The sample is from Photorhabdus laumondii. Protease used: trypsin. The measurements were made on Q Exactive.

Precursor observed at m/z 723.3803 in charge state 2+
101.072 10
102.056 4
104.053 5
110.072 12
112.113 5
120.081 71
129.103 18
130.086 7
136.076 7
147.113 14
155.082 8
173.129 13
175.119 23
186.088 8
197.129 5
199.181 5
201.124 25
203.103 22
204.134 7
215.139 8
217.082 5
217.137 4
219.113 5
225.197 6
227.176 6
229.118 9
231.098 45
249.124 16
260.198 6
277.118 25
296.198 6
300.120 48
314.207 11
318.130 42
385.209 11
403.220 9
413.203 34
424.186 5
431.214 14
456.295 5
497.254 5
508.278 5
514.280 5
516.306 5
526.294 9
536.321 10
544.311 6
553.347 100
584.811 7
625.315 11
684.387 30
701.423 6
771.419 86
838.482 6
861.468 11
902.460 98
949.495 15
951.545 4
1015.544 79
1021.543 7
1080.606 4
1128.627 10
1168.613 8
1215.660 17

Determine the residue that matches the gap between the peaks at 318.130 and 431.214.
gap=113.084; residue=leucine or isoleucine (L/I); residue mass=113.084

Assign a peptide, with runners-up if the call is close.
TESILMSMPPLAR
Est. probability: 0.99

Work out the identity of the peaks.
175.12: y1
456.30: y4
553.35: y5
684.39: y6
771.42: y7
902.46: y8
1015.54: y9
508.28: y9 2+
1128.63: y10
1215.66: y11
231.10: b2
318.13: b3
431.21: b4
536.32: y5-NH3
300.12: b3-H2O
413.20: b4-H2O
203.10: a2
403.22: a4
173.13: internal SI-CO
199.18: internal IL-CO
201.12: internal SI
217.08: internal ES
227.18: internal IL
296.20: internal SIL-H2O
314.21: internal SIL
102.06: imm(E)
104.05: imm(M)
Probably mixed in: VM[Oxidation]IHQPLGGFQGQATDIEIHAQEILK (4+), giving y1 147.11, y2 260.20, b4 497.25, b5 625.32, y6 701.42, y7 838.48, b9 949.50, y9 1080.61